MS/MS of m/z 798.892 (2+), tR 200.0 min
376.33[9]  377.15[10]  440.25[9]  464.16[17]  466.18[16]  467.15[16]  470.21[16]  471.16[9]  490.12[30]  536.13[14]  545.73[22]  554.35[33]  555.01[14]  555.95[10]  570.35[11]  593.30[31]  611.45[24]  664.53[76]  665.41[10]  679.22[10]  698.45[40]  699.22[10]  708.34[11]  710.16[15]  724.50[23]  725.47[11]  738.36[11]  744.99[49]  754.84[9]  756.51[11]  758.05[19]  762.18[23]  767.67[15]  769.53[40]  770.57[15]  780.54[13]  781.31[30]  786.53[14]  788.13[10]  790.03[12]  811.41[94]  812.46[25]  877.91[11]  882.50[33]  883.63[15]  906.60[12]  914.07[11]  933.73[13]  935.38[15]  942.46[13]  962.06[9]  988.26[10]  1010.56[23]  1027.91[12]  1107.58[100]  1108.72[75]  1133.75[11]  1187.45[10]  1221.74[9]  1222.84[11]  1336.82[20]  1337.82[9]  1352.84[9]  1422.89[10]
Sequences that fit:
1. FLDNPQAFAEAFAR: 99%
Calculated mass: 1595.7732 Da
Backbone bonds with an ion: 8 of 13
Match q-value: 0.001
Order taken from the database: F1-D3, A11-R14
Peak annotations:
376.33	b3
464.16	y4
490.12	b4
554.35	y10^2+
570.35	b5-17
593.30	y5
611.45	y11^2+
664.53	y6
665.41	y6 M+1
786.53	b7
790.03	precursor-18^2+
811.41	y7
812.46	y7 M+1
882.50	y8
883.63	y8 M+1
1010.56	y9
1107.58	y10
1108.72	y10 M+1
1221.74	y11

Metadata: Conditions of this sample: organism: Homo sapiens; material: decellularized breast tissue extracellular matrix; method: nanoLC-MS/MS, LTQ-Orbitrap Elite. Enzyme used for proteolysis: trypsin. The technique used to fragment the peptides was CID. Expect fragment mass errors of up to 0.5 m/z.